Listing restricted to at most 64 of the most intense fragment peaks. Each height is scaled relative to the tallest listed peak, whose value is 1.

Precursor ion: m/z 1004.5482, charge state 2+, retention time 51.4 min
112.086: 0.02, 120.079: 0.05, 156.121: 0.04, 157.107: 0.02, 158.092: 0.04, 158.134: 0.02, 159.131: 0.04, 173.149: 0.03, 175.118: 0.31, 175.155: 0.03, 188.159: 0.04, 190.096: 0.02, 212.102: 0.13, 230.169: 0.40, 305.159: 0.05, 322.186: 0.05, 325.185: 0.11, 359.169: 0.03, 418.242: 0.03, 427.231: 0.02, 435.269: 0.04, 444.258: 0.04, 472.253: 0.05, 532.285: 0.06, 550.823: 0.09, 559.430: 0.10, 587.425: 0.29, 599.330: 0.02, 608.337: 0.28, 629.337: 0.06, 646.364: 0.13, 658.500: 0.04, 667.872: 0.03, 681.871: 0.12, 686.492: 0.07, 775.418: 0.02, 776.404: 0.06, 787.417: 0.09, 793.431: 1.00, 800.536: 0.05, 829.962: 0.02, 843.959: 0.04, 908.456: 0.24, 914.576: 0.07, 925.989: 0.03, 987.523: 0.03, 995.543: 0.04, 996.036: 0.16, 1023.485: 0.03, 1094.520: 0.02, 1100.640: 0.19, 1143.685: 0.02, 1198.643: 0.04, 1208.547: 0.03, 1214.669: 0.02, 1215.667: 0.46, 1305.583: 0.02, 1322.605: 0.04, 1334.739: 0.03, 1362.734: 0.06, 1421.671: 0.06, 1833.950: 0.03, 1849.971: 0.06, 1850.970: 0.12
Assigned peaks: 175.118 is y1+ +R, 322.186 is y2+ +F, 435.269 is y3+ +L, 646.364 is y5+ +PN, 793.431 is y6+ +F, 908.456 is y7+ +D, 1023.485 is y8+ +D, 1094.520 is y9+ +A, 1322.605 is y11+ +NN, 1421.671 is y12+ +V, 587.425 is b1+ +[TMT6plex]-K[TMT6plex], 686.492 is b2+ +V, 800.536 is b3+ +N, 914.576 is b4+ +N, 1100.640 is b6+ +AD, 550.823 is b6++, 1215.667 is b7+ +D, 608.337 is b7++, 1362.734 is b8+ +F, 681.871 is b8++, 787.417 is b10++ +PN, 843.959 is b11++ +L, 157.107 is y1-H2O+, 158.092 is y1-NH3+, 305.159 is y2-NH3+, 418.242 is y3-NH3+, 532.285 is y4-NH3+, 629.337 is y5-NH3+, 776.404 is y6-NH3+, 1305.583 is y11-NH3+, 1198.643 is b7-NH3+, 599.330 is b7-H2O++, 559.430 is a1+, 658.500 is a2+, 1334.739 is a8+, 995.543 is prec-H2O++, 996.036 is prec-NH3++, 212.102 is int(PN), 325.185 is int(PNL), 359.169 is int(FPN), 472.253 is int(FPNL), 112.086 is immonium R-NH3, 120.079 is immonium F, 230.169 is intact tag
Peptide: [TMT6plex]-K[TMT6plex]VNNADDFPNLFR [near certain]
Mods: a TMT 6/10/11-plex tag on the N-terminus and a TMT 6/10/11-plex tag on K1
Precursor error: -6.2 ppm
Bonds covered: 11 of 12
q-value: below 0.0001
Protein match: Acetyl-CoA carboxylase 1 (Acaca, Q5SWU9)
Location: 322-334
Neutral mass: 2007.082 Da
Residues the ladder does not order: P9-N10

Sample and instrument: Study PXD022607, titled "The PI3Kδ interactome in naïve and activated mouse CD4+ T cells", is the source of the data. The sample was taken from Mus musculus. Recorded for this sample: material: CD4+ T cell blasts; extract: streptavidin affinity purification; mixed: p110δ-AviTag vs control pull-down, unstimulated vs TCR-stimulated. Protease used: trypsin. Data were collected with HCD fragmentation on Q Exactive Plus.